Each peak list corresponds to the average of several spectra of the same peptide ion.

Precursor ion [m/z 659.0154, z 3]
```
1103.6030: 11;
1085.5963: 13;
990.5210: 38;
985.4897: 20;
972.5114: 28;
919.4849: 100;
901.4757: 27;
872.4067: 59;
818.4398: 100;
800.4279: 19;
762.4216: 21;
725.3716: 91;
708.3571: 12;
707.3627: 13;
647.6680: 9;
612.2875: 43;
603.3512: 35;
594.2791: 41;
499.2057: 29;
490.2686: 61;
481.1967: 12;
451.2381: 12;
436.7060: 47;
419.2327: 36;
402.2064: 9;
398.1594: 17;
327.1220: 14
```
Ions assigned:
919.4849 y9
818.4398 y8
725.3716 b7
490.2686 y4
872.4067 b8
612.2875 b6
594.2791 b6-H2O
990.5210 y10
419.2327 y3
603.3512 y5
499.2057 b5
972.5114 y10-H2O
901.4757 y9-H2O
985.4897 b9
800.4279 y8-H2O
398.1594 b4
327.1220 b3
1085.5963 y11-H2O
707.3627 b7-H2O
481.1967 b5-H2O
451.2381 y9-H2O++
1103.6030 y11
402.2064 y3-NH3
Proposed peptide: DPNATIIM(ox)LATGTGIAPFR (very strong)
Mods: oxidation on M8; Formula: C87H143N23O27S; Theoretical neutral mass: 1974.0244 Da; Backbone bonds with an ion: 12 of 18

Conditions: The sample was obtained from Zea mays. The spectra were recorded with CID fragmentation.